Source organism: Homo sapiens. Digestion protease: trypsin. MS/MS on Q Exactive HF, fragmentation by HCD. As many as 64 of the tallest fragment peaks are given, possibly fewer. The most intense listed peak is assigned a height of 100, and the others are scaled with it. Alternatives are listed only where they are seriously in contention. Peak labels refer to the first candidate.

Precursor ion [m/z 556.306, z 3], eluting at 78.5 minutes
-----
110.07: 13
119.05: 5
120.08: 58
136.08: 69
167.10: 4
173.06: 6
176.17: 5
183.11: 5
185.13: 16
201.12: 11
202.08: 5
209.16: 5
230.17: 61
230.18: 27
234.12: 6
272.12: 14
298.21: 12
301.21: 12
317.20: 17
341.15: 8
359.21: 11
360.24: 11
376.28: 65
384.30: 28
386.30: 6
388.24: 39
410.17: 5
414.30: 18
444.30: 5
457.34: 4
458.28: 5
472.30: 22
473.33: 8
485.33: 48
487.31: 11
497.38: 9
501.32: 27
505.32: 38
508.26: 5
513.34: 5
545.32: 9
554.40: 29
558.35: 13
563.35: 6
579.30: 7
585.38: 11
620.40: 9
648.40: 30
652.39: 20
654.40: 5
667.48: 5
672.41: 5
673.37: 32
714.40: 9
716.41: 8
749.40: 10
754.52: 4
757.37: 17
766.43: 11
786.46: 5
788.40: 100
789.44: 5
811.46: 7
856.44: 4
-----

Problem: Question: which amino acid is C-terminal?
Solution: Lysine (K).

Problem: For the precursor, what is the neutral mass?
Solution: 1665.896 Da, i.e. (m/z − 1.00728) × 3.

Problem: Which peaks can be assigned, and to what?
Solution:
376.28,y1
505.32,y2
652.39,y3
766.43,y4
317.20,b1
388.24,b2
501.32,b3
558.35,b4
673.37,b5
788.40,b6
487.31,y2-H2O
749.40,y4-NH3
360.24,a2
473.33,a3
173.06,int(GD)
185.13,int(AL)
120.08,imm(F)
230.17,whole tag

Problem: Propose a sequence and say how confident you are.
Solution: [TMT6plex]-SALGDDINFEK[TMT6plex]
Estimated confidence: almost certain, 99%
Competing matches: none found

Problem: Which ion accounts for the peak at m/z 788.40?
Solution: The peak at m/z 788.40 belongs to b6, i.e. the first 6 residues (SALGDD), charge 1+.